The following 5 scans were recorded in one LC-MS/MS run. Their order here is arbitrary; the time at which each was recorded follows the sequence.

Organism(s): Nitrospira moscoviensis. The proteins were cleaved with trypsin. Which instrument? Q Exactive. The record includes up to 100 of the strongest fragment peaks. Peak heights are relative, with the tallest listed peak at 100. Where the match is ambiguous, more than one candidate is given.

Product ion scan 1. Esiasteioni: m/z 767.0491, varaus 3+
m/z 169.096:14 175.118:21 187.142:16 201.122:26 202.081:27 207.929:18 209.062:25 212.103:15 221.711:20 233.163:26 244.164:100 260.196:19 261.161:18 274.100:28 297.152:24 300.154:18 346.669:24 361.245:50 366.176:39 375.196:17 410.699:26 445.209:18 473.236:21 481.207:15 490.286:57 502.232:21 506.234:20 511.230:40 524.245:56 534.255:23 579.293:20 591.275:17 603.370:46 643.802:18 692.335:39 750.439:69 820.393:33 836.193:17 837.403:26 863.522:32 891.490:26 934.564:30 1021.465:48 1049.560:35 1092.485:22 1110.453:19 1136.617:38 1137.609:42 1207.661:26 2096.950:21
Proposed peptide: LDHASPAQSGGAASDALFIETIK
Est. probability: 90%
Next best: none in contention
Matched peaks: 750.439 [y6]; 490.286 [y4]; 524.245 [b5]; 361.245 [y3]; 1021.465 [b11]; 603.370 [y5]; 692.335 [b7]; 366.176 [b3]; 1136.617 [y10]; 820.393 [b8]; 863.522 [y7]; 934.564 [y8]; 202.081 [SGG internal]; 233.163 [LF-28 internal]; 201.122 [a2]; 410.699 [b8^2]; 1207.661 [y11]; 346.669 [b7^2]; 502.232 [b11-18^2]; 506.234 [b5-18]; 260.196 [y2]; 445.209 [b9-18^2]; 300.154 [DAL internal]; 261.161 [LF internal]; 169.096 [PA internal]
Recorded at 67.5 min

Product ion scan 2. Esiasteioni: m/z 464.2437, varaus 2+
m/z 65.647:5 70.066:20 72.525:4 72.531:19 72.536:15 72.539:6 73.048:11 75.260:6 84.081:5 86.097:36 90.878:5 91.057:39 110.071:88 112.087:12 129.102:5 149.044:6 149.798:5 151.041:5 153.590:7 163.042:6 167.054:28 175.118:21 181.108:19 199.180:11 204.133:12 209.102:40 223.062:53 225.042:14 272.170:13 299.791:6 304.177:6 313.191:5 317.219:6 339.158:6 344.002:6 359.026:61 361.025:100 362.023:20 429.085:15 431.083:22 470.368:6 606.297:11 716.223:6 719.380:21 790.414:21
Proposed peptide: HAIMQATR
Est. probability: 99%
Next best: none in contention
Matched peaks: 110.071 [immonium H]; 209.102 [b2]; 86.097 [immonium L/I]; 175.118 [y1]; 719.380 [y6]; 790.414 [y7]; 181.108 [a2]; 112.087 [immonium R-17]; 606.297 [y5]; 304.177 [b3-18]
Recorded at 5.9 min

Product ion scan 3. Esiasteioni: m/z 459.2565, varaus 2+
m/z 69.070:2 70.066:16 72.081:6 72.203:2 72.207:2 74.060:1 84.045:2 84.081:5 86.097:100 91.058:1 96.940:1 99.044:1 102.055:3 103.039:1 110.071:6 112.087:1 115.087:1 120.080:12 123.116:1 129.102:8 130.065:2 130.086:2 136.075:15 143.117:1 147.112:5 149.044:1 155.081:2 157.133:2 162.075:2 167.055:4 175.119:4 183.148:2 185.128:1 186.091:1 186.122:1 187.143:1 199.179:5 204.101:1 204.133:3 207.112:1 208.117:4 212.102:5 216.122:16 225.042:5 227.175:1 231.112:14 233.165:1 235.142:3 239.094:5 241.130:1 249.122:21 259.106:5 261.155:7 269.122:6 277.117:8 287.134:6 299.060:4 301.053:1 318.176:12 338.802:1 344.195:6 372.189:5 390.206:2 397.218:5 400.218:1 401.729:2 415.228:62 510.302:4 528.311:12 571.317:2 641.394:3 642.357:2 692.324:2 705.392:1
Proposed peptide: EFILPGGGK
Est. probability: 99%
Next best: none in contention
Matched peaks: 86.097 [immonium L/I]; 415.228 [y5]; 249.122 [a2]; 70.066 [immonium P]; 318.176 [y4]; 120.080 [immonium F]; 528.311 [y6]; 277.117 [b2]; 129.102 [y1-18]; 261.155 [y3]; 269.122 [PGGG internal]; 199.179 [IL-28 internal]; 372.189 [b3-18]; 147.112 [y1]; 84.081 [immonium K-17]; 212.102 [PGG internal]; 259.106 [b2-18]; 208.117 [y5^2]; 641.394 [y7]; 102.055 [a1]; 204.133 [y2]; 130.086 [y1-17]; 84.045 [immonium E-18]; 155.081 [PG internal]; 186.122 [y2-18]; 227.175 [IL internal]
Recorded at 42.6 min

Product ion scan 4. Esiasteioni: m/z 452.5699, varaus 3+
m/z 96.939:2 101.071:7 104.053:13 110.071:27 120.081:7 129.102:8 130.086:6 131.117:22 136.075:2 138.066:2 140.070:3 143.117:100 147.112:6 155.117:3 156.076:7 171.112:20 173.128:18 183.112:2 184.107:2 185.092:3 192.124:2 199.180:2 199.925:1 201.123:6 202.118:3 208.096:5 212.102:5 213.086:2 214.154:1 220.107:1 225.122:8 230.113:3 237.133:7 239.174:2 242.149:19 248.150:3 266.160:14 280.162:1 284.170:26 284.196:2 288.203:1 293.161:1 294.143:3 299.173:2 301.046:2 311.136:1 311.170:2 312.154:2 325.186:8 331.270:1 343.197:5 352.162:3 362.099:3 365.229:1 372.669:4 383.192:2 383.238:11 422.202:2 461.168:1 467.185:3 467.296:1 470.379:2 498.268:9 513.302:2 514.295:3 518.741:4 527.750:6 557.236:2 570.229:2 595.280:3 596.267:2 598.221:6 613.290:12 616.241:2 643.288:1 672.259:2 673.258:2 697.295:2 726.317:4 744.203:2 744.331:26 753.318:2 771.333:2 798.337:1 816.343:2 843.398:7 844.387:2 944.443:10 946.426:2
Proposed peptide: GLLQTVMDDVHK
Est. probability: 99%
Next best: none in contention
Matched peaks: 143.117 [a2]; 110.071 [immonium H]; 284.170 [y2]; 744.331 [y6]; 171.112 [b2]; 242.149 [LQ internal]; 173.128 [TV-28 internal]; 266.160 [y2-18]; 104.053 [immonium M]; 613.290 [y5]; 383.238 [y3]; 944.443 [y8]; 498.268 [y4]; 129.102 [y1-18]; 325.186 [LQT-18 internal]; 843.398 [y7]; 101.071 [immonium Q]; 237.133 [VH internal]; 130.086 [y1-17]; 527.750 [y9-18^2]; 201.123 [TV internal]; 147.112 [y1]; 212.102 [QT-18 internal]; 343.197 [LQT internal]; 372.669 [y6^2]; 726.317 [y6-18]; 467.185 [DDVH internal]; 352.162 [DVH internal]; 362.099 [MDD internal]; 595.280 [y5-18]; 230.113 [QT internal]; 202.118 [QT-28 internal]; 513.302 [b5]; 422.202 [y7^2]; 284.196 [b3]; 192.124 [y3^2]; 183.112 [TV-18 internal]; 596.267 [y5-17]; 214.154 [LQ-28 internal]; 365.229 [y3-18]; 461.168 [VMDD internal]
Recorded at 70.8 min

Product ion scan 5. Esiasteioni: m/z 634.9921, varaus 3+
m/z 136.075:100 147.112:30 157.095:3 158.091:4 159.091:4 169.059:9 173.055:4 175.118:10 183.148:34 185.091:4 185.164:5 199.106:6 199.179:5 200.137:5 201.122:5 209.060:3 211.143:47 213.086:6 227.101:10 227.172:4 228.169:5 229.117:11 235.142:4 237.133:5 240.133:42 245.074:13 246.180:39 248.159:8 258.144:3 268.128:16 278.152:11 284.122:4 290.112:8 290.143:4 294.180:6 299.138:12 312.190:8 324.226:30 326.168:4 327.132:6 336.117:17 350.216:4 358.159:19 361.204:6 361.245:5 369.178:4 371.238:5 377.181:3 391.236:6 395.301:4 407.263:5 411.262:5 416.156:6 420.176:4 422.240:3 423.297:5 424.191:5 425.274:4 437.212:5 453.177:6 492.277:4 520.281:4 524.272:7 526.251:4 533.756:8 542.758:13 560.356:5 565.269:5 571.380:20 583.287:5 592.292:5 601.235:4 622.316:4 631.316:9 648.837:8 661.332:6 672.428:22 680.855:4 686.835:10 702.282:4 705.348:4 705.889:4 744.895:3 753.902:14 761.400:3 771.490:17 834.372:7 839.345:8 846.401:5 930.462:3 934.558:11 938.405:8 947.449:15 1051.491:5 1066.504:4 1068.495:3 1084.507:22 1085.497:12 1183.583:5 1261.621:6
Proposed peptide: (-17.03)-QGVEPLLVHTGQHYDVK
Est. probability: 99%
Next best: none in contention
Matched peaks: 136.075 [immonium Y]; 240.133 [a3]; 246.180 [y2]; 324.226 [PLL internal]; 147.112 [y1]; 1084.507 [y9]; 268.128 [b3]; 947.449 [y8]; 753.902 [y13^2]; 542.758 [y9^2]; 169.059 [b2]; 533.756 [y9-18^2]; 648.837 [y11^2]; 524.272 [y4]; 661.332 [y5]; 361.204 [y3]; 416.156 [HYD internal]; 846.401 [y7]; 228.169 [y2-18]; 1183.583 [y10]; 583.287 [y10-18^2]; 592.292 [y10^2]; 560.356 [PLLVH internal]; 424.191 [HTGQ internal]; 423.297 [PLLV internal]; 350.216 [LVH internal]; 1066.504 [y9-18]; 520.281 [b10-18^2]; 326.168 [VEP internal]; 744.895 [y13-18^2]
Another precursor seems to contribute: GDYYVTPLITK, 2+, precursor 635.34. Ions: 173.055 [b2]; 248.159 [y2]; 336.117 [b3]; 361.245 [y3]; 571.380 [y5]; 672.428 [y6]; 771.490 [y7]; 934.558 [y8]
Recorded at 58.0 min